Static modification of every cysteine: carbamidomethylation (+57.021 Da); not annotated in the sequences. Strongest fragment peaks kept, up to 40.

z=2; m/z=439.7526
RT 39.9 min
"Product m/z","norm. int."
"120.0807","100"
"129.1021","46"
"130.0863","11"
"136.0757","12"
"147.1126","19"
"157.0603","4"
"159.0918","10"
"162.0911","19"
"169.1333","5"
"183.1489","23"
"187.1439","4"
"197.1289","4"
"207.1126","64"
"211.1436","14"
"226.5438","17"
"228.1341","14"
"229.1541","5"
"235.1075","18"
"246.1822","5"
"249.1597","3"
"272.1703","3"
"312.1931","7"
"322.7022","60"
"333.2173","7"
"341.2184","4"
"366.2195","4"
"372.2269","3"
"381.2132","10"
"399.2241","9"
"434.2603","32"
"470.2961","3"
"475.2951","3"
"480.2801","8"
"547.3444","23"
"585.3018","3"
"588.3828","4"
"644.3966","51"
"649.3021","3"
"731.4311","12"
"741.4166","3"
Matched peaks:
- imm. F, 120.0807
- y1-H2O, 129.1021
- y1-NH3, 130.0863
- y1, 147.1126
- int. PI-CO, 183.1489
- a2, 207.1126
- int. PI, 211.1436
- y2-NH3, 229.1541
- b2, 235.1075
- y2, 246.1822
- int. PIT, 312.1931
- y6(2+), 322.7022
- y7(2+), 366.2195
- int. SPIT, 399.2241
- y4, 434.2603
- y5, 547.3444
- y6, 644.3966
- y7, 731.4311
Best candidate: FSPITSVK [0.99]
Formula: C41H67N9O12
Mass error: -0.3 ppm
Share of listed intensity explained: 77%
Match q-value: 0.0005
From protein: DNA-directed RNA polymerase subunit beta (rpoB, H9UF09)
Protein's organism: Fervidobacterium pennivorans
Stretches of unproven order: T5-S6

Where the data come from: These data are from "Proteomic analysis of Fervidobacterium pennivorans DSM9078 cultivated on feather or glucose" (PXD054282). Taxon: Fervidobacterium pennivorans DSM 9078. Experimental condition: strain: DSM 9078; genome: CP003260. The protein sample was treated with trypsin for digestion. Measurements were performed with Orbitrap Exploris 480 as the instrument.